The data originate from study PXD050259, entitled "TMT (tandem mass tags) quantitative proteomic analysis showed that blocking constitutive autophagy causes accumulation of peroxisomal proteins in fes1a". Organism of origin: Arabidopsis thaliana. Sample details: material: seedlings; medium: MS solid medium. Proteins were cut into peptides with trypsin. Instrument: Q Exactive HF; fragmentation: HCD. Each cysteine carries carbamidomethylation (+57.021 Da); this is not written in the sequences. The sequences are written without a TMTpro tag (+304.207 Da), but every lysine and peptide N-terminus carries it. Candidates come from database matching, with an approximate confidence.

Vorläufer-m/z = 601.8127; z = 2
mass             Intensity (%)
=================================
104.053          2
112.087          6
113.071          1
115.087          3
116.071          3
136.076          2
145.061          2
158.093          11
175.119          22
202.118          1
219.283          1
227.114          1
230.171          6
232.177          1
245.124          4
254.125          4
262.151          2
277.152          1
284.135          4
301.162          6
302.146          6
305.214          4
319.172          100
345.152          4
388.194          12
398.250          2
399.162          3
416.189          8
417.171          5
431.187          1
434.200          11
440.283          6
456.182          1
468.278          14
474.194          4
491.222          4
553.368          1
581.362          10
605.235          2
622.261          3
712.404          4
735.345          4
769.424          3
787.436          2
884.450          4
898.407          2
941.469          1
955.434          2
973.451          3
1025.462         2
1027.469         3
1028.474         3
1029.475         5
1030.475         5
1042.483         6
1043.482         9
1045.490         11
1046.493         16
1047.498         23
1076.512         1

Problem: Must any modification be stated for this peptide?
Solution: Yes, namely deamidation on N5.

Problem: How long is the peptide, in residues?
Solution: 8 residues in total.

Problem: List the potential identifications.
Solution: YLMGN[Deamidated]GSR [99%]

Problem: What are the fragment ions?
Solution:
mz,ion
175.119,y1 +R
262.151,y2 +S
319.172,y3 +G
434.200,y4 +N[Deamidated]
491.222,y5 +G
622.261,y6 +M
735.345,y7 +L
468.278,b1 +Y
581.362,b2 +L
712.404,b3 +M
769.424,b4 +G
884.450,b5 +N[Deamidated]
941.469,b6 +G
158.093,y1-NH3
245.124,y2-NH3
301.162,y3-H2O
302.146,y3-NH3
416.189,y4-H2O
417.171,y4-NH3
474.194,y5-NH3
605.235,y6-NH3
440.283,a1
553.368,a2
145.061,int(GS)
104.053,immonium M
112.087,immonium R-NH3
136.076,immonium Y
305.214,intact tag

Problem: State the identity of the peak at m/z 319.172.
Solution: m/z 319.172 represents y3, namely the last 3 residues (GSR), charge 1+.

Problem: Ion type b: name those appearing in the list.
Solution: b1, b2, b3, b4, b5 and b6.

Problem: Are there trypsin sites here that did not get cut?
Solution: None present.

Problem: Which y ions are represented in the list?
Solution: y1, y2, y3, y4, y5, y6 and y7.